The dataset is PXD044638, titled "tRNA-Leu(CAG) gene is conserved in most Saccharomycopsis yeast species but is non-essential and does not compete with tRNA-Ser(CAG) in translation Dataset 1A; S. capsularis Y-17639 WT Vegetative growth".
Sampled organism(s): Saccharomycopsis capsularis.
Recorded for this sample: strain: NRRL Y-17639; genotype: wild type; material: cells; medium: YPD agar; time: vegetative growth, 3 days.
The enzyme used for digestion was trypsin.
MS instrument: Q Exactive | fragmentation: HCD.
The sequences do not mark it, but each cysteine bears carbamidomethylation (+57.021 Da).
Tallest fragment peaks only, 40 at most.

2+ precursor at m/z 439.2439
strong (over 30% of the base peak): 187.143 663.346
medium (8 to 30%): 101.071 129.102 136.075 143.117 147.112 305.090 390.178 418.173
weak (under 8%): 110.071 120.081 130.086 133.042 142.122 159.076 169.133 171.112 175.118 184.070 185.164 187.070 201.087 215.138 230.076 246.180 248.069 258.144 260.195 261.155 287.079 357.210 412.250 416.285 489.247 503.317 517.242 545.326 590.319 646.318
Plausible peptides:
* TICSGLVK - 98%
PTMs: only the fixed ones
Elemental formula: C37H68N10O12S
Mass error: -0.7 ppm
Matched intensity: 74%
Backbone bonds with an ion: 5 of 7
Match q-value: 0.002
Neutral mass: 876.473 Da
Stretches of unproven order: T1-I2, G5-L6
Ion assignments: y1 (147.112), y2 (246.180), y4 (416.285), y5 (503.317), y6 (663.346), b2 (215.138), y1-18 (129.102), y1-17 (130.086), y6-17 (646.318), a2 (187.143), int(GL-28) (143.117), int(GL) (171.112), int(CS) (248.069), int(SGL) (258.144), int(CSG-18) (287.079), int(CSG) (305.090), int(SGLV) (357.210), int(ICSG) (418.173), Imm-C(cam) (133.042)